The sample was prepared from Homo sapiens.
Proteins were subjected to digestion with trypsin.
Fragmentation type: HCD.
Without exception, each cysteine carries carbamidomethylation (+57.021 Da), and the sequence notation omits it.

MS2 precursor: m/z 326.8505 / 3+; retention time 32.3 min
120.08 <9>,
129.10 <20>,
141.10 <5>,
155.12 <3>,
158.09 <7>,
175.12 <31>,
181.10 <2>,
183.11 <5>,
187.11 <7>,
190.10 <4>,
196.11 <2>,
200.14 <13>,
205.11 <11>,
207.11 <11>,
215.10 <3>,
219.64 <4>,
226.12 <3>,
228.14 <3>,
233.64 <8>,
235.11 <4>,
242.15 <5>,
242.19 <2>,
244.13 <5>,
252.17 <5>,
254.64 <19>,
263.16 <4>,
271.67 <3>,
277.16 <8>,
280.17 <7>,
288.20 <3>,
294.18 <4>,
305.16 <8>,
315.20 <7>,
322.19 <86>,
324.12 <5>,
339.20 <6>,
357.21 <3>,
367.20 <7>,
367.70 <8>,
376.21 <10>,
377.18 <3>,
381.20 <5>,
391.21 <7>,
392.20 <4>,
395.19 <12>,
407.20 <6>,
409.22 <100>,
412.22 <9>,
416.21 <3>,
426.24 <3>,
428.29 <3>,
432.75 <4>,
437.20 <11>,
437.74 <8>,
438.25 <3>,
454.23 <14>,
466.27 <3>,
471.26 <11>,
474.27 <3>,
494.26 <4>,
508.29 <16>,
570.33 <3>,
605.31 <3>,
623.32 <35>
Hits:
1. NLKDVSFR - very strong
Modifications: none; Elemental formula: C43H71N13O13; Error: +0.2 ppm; Share of listed intensity explained: 70%; Cleavages seen: 7 of 7; Source protein: DNA repair protein XRCC4 (XRCC4, Q13426); Location: 100-107; Taxon: Homo sapiens; Neutral mass: 977.530 Da; Order taken from the database: none
Peak assignments:
ion	m/z
imm F	120.08
y1-NH3	158.09
y1	175.12
internal-VS	187.11
y3-H2O++	196.11
a2	200.14
y3++	205.11
internal-SF-CO	207.11
internal-DV	215.10
b2	228.14
internal-SF	235.11
internal-LK	242.19
internal-KD	244.13
b5-NH3++	277.16
y2-NH3	305.16
y2	322.19
b3-NH3	339.20
internal-LKD	357.21
y6-H2O++	367.20
y6-NH3++	367.70
y6++	376.21
y3-H2O	391.21
y3	409.22
y7++	432.75
b4-NH3	454.23
b4	471.26
y4	508.29
b5	570.33
y5-H2O	605.31
y5	623.32